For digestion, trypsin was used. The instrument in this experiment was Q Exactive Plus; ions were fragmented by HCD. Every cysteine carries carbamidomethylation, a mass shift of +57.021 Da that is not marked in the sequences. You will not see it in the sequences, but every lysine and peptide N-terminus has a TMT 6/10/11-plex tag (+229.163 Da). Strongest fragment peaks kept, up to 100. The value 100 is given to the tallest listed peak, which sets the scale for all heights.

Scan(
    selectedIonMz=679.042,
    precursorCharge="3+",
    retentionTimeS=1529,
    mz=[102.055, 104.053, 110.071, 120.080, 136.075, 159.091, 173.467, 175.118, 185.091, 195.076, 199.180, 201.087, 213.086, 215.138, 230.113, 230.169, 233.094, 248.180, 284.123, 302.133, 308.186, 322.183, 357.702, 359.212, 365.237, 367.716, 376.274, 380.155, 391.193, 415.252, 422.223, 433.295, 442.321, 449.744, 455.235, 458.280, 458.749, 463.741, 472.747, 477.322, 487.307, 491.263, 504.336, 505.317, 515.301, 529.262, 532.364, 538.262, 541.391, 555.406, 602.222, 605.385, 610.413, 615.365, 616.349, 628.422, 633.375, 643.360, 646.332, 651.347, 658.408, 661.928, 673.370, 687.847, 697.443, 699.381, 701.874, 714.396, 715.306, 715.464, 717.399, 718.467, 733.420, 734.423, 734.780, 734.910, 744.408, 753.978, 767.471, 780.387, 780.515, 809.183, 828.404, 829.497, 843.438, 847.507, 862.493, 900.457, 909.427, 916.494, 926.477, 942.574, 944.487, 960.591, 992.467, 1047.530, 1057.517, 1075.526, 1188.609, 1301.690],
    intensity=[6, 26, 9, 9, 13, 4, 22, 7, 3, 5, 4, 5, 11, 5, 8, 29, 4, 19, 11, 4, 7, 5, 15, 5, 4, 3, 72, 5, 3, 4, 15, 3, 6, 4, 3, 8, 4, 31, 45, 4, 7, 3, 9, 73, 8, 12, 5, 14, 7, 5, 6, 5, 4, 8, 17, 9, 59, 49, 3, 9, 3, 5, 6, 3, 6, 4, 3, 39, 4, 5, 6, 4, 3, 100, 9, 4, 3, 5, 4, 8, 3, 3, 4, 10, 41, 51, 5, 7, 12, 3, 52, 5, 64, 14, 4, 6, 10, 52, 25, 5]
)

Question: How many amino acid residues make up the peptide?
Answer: 14 residues.

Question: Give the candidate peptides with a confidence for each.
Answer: EVGQAETMLLTQEK
How sure: 99%

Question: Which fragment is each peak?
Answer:
| m/z | ion |
|---|---|
| 102.055 | E immonium |
| 104.053 | M immonium |
| 201.087 | internal-AE |
| 215.138 | internal-LT |
| 230.113 | internal-TQ |
| 230.169 | intact tag |
| 233.094 | internal-TM |
| 284.123 | internal-AET-18 |
| 302.133 | internal-AET |
| 308.186 | y3-18(2+) |
| 359.212 | b1 |
| 367.716 | y4(2+) |
| 376.274 | y1 |
| 415.252 | y5-18(2+) |
| 458.280 | b2 |
| 487.307 | a3 |
| 505.317 | y2 |
| 515.301 | b3 |
| 615.365 | y3-18 |
| 616.349 | y3-17 |
| 633.375 | y3 |
| 643.360 | b4 |
| 673.370 | prec-17(3+) |
| 714.396 | b5 |
| 717.399 | y4-17 |
| 734.423 | y4 |
| 829.497 | y5-18 |
| 843.438 | b6 |
| 847.507 | y5 |
| 916.494 | a7 |
| 926.477 | b7-18 |
| 942.574 | y6-18 |
| 944.487 | b7 |
| 960.591 | y6 |
| 1047.530 | a8 |
| 1057.517 | b8-18 |
| 1075.526 | b8 |
| 1188.609 | b9 |
| 1301.690 | b10 |

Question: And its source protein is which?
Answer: Mitochondrial K+-H+ exchange-related-domain-containing protein (CTHT_0039170, G0S3X0, Chaetomium thermophilum), residues 240 to 253.

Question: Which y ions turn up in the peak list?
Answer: y1, y2, y3, y4, y5 and y6.